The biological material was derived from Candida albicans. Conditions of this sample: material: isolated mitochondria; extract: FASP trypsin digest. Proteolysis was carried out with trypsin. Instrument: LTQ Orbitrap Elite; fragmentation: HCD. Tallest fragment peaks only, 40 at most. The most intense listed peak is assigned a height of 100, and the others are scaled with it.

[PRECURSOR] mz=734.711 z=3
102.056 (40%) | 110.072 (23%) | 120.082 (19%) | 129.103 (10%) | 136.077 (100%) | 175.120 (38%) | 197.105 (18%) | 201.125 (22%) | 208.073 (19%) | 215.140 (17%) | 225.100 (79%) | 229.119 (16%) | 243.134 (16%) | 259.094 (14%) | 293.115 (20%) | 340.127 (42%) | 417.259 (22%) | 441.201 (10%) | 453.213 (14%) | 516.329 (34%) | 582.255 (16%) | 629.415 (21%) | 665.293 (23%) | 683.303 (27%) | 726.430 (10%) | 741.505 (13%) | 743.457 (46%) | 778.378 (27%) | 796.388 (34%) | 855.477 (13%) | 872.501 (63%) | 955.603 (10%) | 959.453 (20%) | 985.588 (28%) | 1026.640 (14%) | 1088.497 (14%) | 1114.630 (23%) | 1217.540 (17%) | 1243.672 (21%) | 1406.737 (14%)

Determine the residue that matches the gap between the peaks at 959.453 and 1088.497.
That is a gap of 129.044, so it matches glutamate (E) (residue mass 129.043).

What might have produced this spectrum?
* SHDLETLYEEIENLVNKR, 99%

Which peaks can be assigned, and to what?
136.077 -> Imm-Y; 225.100 -> b2; 872.501 -> y7; 743.457 -> y6; 340.127 -> b3; 102.056 -> Imm-E; 175.120 -> y1; 796.388 -> b7; 516.329 -> y4; 985.588 -> y8; 683.303 -> b6; 778.378 -> b7-H2O; 110.072 -> Imm-H; 1114.630 -> y9; 665.293 -> b6-H2O; 417.259 -> y3; 201.125 -> internal-DL-CO; 1243.672 -> y10; 629.415 -> y5; 959.453 -> b8; 293.115 -> internal-YE; 197.105 -> a2; 215.140 -> internal-TL; 1217.540 -> b10; 243.134 -> internal-LE; 229.119 -> internal-DL; 582.255 -> b5; 1406.737 -> y11; 1088.497 -> b9; 453.213 -> b4; 259.094 -> internal-EE; 855.477 -> y7-NH3; 726.430 -> y6-NH3

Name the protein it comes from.
Large ribosomal subunit protein mL50 (CAALFM_C112280CA, Q5A3N5), residues 164 to 181.

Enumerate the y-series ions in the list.
y1, y3, y4, y5, y6, y7, y8, y9, y10 and y11.

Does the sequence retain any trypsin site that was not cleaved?
Yes, 1; the enzyme did not cut after K17.